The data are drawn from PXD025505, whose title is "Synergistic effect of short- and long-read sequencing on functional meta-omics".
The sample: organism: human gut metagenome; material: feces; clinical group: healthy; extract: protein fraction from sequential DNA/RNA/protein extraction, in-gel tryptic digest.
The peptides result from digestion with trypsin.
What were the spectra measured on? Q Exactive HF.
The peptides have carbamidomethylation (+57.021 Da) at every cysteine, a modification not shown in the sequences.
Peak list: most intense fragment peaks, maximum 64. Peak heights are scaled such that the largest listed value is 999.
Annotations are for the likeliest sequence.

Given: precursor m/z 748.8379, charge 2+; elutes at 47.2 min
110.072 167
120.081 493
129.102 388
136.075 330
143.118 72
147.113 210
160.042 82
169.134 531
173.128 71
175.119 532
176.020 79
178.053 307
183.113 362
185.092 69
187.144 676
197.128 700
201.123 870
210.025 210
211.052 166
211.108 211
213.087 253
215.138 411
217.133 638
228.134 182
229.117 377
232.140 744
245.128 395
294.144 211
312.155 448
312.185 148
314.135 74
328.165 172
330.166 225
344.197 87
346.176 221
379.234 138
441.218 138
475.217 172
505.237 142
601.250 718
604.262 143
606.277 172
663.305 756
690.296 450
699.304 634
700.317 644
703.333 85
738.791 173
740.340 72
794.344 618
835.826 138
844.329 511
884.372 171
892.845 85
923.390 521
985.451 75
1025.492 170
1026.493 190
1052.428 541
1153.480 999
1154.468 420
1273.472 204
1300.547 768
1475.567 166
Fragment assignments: y1 +R = 175.119; y2 +G = 232.140; y5 +TGD = 505.237; y7 +GT = 663.305; y8 +M = 794.344; y9 +E = 923.390; y10 +E = 1052.428; y11 +T = 1153.480; y12 +F = 1300.547; y13 2+ +P = 699.304; b2 +VP = 197.128; b3 +F = 344.197; b6 +TEE = 703.333; y13-H2O 2+ = 690.296; a2 = 169.134; int. PF-CO = 217.133; int. PF = 245.128; int. PFT-H2O = 328.165; int. PFT = 346.176; int. PFTE = 475.217; int. PFTEE = 604.262; imm F = 120.081
Possible sequences:
#1 VPFTEEMGTTGDGR, probability 99%
Modifications: none
Precursor mass error: -0.0 ppm
Matched intensity: 49%
Cleavages seen: 10 of 13
Observed mass: 1495.661 Da
Order not fixed by the main ion series: G8-T9, T10-D12